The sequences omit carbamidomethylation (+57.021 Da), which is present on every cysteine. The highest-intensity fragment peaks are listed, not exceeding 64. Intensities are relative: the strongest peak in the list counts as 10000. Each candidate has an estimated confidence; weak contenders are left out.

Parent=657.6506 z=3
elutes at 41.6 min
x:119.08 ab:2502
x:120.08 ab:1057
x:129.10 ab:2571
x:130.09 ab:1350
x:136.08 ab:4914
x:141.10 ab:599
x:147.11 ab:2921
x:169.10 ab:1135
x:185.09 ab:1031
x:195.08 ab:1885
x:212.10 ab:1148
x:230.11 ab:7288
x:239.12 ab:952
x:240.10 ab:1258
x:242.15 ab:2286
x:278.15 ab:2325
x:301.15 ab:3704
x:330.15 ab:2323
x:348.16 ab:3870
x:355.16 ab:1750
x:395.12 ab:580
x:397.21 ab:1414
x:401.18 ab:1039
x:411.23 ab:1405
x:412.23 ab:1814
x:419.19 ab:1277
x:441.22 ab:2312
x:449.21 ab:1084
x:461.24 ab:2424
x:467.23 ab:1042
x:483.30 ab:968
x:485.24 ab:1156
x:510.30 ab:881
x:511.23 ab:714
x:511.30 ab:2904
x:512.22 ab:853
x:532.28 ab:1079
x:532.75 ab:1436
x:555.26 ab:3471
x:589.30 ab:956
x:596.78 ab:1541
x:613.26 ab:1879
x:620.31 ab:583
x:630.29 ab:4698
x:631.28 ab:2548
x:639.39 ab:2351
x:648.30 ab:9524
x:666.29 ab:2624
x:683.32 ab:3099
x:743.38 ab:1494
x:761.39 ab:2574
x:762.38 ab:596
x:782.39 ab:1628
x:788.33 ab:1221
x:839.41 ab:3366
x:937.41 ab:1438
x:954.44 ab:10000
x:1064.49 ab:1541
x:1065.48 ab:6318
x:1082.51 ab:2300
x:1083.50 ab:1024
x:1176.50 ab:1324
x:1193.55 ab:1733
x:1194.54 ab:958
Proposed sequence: TQAPSYLQQN[Deamidated]GVQNYMK
Estimated probability: 99%
Modifications: deamidation on N10
Formula: C85H131N23O29S
Mass error: +4.9 ppm
Share of listed intensity explained: 69%
Cleavages seen: 13 of 16
Source protein: Cullin-5 (CUL5, Q93034)
Location: 216-232
Taxon: Homo sapiens
Observed mass: 1969.930 Da
Residues whose order the peaks leave open: T1-Q2, P4-S5
Identified fragments:
- y1-H2O, 129.10
- y1-NH3, 130.09
- imm Y, 136.08
- int. AP-CO, 141.10
- y1, 147.11
- int. AP, 169.10
- int. PS, 185.09
- b2-H2O, 212.10
- b2, 230.11
- int. LQ, 242.15
- y2, 278.15
- b3, 301.15
- int. PSY-H2O, 330.15
- int. PSY, 348.16
- int. APSY, 419.19
- y3, 441.22
- int. PSYL, 461.24
- b5-H2O, 467.23
- b5, 485.24
- y4, 555.26
- int. PSYLQ, 589.30
- a6, 620.31
- b6-H2O, 630.29
- b6, 648.30
- y5-NH3, 666.29
- y5, 683.32
- b7-H2O, 743.38
- b7, 761.39
- y6, 782.39
- y7, 839.41
- y8-NH3, 937.41
- y8, 954.44
- y9-NH3, 1065.48

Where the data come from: The analysed material came from Homo sapiens. Enzymatic digestion was performed using trypsin. Fragmentation technique: HCD.